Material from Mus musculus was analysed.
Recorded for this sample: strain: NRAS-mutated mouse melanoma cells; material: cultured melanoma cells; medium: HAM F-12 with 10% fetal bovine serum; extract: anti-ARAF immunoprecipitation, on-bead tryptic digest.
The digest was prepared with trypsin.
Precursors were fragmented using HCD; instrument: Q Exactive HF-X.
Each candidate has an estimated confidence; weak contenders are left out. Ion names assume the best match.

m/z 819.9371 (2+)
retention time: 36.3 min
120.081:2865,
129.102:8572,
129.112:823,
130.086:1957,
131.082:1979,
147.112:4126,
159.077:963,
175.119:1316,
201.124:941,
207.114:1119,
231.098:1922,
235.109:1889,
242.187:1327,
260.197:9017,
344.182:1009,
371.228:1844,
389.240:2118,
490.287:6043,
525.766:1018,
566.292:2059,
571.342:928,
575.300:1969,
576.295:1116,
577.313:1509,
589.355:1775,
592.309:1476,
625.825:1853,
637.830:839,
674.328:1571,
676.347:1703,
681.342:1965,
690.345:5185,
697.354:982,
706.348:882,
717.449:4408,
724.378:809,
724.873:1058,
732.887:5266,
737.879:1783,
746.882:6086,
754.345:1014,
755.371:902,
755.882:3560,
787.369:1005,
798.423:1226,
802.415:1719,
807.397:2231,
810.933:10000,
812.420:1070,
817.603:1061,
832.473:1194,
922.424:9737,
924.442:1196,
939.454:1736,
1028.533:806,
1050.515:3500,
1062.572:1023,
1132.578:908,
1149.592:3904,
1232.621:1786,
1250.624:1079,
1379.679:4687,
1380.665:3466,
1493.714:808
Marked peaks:
* 120.08 = F immonium
* 129.10 = y1-H2O
* 129.11 = R immonium
* 130.09 = y1-NH3
* 147.11 = y1
* 201.12 = int. VT
* 207.11 = a2
* 231.10 = int. TE
* 235.11 = b2
* 242.19 = y2-H2O
* 260.20 = y2
* 344.18 = int. TEL
* 371.23 = y3-H2O
* 389.24 = y3
* 490.29 = y4
* 525.77 = b9 2+
* 566.29 = b10-H2O 2+
* 571.34 = y5-H2O
* 575.30 = b10 2+
* 577.31 = b5
* 589.36 = y5
* 625.83 = b11 2+
* 681.34 = b12-H2O 2+
* 690.35 = b12 2+
* 717.45 = y6
* 737.88 = b13-H2O 2+
* 746.88 = b13 2+
* 807.40 = b7
* 810.93 = prec-H2O 2+
* 832.47 = y7
* 922.42 = b8
* 1050.52 = b9
* 1062.57 = y9
* 1132.58 = b10-NH3
* 1149.59 = b10
* 1232.62 = b11-H2O
* 1250.62 = b11
* 1379.68 = b12
Candidate: FSVSRTEDKVTELK (99%)
Chemical formula: C71H119N19O25
Precursor error: -1.7 ppm
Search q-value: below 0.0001
Protein match: Serine/threonine-protein kinase WNK1 (Wnk1, P83741)
Protein positions: 1953-1966
Species: Mus musculus
Residues the ladder does not order: F1-S2, V3-R5, T6-E7